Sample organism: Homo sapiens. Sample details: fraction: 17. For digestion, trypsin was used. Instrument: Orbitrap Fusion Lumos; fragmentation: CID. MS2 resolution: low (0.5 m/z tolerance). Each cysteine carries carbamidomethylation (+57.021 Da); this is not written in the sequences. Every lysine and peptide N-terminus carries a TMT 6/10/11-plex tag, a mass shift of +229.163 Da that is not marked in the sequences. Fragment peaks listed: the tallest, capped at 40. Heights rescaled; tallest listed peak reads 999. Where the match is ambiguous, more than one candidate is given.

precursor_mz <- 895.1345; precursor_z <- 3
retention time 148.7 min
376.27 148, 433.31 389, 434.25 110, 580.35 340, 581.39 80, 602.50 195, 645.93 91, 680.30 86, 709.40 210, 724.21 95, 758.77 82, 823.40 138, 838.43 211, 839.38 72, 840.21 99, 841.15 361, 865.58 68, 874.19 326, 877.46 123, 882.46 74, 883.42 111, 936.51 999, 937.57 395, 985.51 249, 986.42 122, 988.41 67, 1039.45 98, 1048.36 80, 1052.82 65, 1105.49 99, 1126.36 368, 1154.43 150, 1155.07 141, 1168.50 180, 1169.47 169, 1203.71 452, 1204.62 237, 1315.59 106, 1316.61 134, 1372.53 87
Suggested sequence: TSLYEIPAVSSSSFFEEFGK
Match probability: 90%
PTMs: only the fixed ones | Formula: C119[13C]8H189N23[15N]2O38 | Monoisotopic mass: 2682.3834 Da | Precursor mass error: -0.7 ppm | Explained intensity: 78% | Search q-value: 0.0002 | Protein match: Inhibitor of Bruton tyrosine kinase (IBTK, Q9P2D0) | Location: 533-552 | Order taken from the database: T1-E5, P7-V9, S11-F14
Assignments: 376.27 is y1, 433.31 is y2, 434.25 is y2 M+1, 580.35 is y3, 581.39 is y3 M+1, 602.50 is b9++, 645.93 is b10++, 680.30 is b11-H2O++, 709.40 is y4, 823.40 is b5, 838.43 is y5, 839.38 is y5 M+1, 841.15 is b14-H2O++, 865.58 is y14-H2O++, 874.19 is y14++, 936.51 is b6, 937.57 is b6 M+1, 985.51 is y6, 986.42 is y6 M+1, 988.41 is b16++, 1052.82 is b17++, 1126.36 is b18++, 1154.43 is b19++, 1203.71 is b9, 1204.62 is b9 M+1